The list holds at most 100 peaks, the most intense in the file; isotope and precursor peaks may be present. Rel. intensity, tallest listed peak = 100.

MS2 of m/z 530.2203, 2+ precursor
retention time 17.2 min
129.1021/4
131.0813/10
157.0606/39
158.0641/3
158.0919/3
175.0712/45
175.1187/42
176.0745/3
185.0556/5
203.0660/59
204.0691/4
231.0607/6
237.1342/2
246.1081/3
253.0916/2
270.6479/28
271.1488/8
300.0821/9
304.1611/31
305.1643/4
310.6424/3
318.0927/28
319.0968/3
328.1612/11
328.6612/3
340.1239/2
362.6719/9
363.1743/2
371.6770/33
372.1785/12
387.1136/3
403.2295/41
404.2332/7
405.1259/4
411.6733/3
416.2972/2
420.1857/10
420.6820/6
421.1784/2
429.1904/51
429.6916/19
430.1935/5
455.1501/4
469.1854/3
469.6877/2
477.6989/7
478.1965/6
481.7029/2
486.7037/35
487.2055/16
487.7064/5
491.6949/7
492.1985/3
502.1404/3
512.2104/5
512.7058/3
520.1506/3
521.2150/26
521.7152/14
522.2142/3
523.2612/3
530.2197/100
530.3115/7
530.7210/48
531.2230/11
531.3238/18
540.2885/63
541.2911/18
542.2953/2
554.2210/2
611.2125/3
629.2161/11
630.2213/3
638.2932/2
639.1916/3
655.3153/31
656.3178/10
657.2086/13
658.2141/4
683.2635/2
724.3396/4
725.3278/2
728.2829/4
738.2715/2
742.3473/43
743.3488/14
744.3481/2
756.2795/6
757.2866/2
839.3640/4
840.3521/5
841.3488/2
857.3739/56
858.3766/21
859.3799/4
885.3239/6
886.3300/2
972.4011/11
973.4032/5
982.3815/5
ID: SDDSDHVER
Conf.: almost certain, 99%
Other contenders: none close
Monoisotopic mass: 1058.4265 Da | Intensity explained: 89% | Bonds covered: 8 of 8 | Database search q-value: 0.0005 | Neutral mass: 1058.426 Da
Peak annotations: prec++ 530.2197; y(4) 540.2885; b(2) 203.0660; y(7) 857.3739; y(7)++ 429.1904; prec++ isotope 530.7210; a(2) 175.0712; y(6) 742.3473; y(1) 175.1187; y(3) 403.2295; y(8)++ 486.7037; y(6)++ 371.6770; y(2) 304.1611; y(5) 655.3153; y(4)++ 270.6479; b(3) 318.0927; prec-H2O++ 521.2150; y(7) isotope 858.3766; y(7)++ isotope 429.6916; y(4) isotope 541.2911; y(8)++ isotope 487.2055; y(6) isotope 743.3488; prec-H2O++ isotope 521.7152; b(6) 657.2086; y(6)++ isotope 372.1785; a(6) 629.2161; prec++ 2nd isotope 531.2230; y(8) 972.4011; y(5)++ 328.1612; y(5) isotope 656.3178; y(7)-H2O++ 420.1857; b(3)-H2O 300.0821; y(6)-H2O++ 362.6719; y(4)++ isotope 271.1488; y(8)-H2O++ 477.6989; y(3) isotope 404.2332; y(7)-NH3++ 420.6820; int DD 231.0607; b(7) 756.2795; b(8) 885.3239; y(8)-H2O++ isotope 478.1965; y(7)-NH3 840.3521; b(2)-H2O 185.0556; y(7)++ 2nd isotope 430.1935; y(8) isotope 973.4032; y(8)++ 2nd isotope 487.7064; y(7)-H2O 839.3640; y(7) 2nd isotope 859.3799; a(7) 728.2829; b(2) isotope 204.0691; y(6)-H2O 724.3396; b(4) 405.1259; b(6) isotope 658.2141; y(2) isotope 305.1643; int DSDH 455.1501; a(2) isotope 176.0745; y(5)++ isotope 328.6612; y(1)-NH3 158.0919; b(5)-H2O 502.1404; a(6) isotope 630.2213; prec-H2O++ 2nd isotope 522.2142; b(3) isotope 319.0968; b(4)-H2O 387.1136; y(4)-NH3 523.2612; b(5) 520.1506; int SDH 340.1239; b(7) isotope 757.2866; y(6)-H2O++ isotope 363.1743; int HV 237.1342; b(7)-H2O 738.2715; y(6) 2nd isotope 744.3481; int DH 253.0916; b(8) isotope 886.3300; y(5)-NH3 638.2932; y(4) 2nd isotope 542.2953; y(7)-NH3 isotope 841.3488

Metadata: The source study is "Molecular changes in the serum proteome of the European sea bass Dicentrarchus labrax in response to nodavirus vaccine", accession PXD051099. The material is from Dicentrarchus labrax. Conditions of this sample: material: blood serum. Proteins were digested with trypsin. For these measurements the instrument was Orbitrap Exploris 480.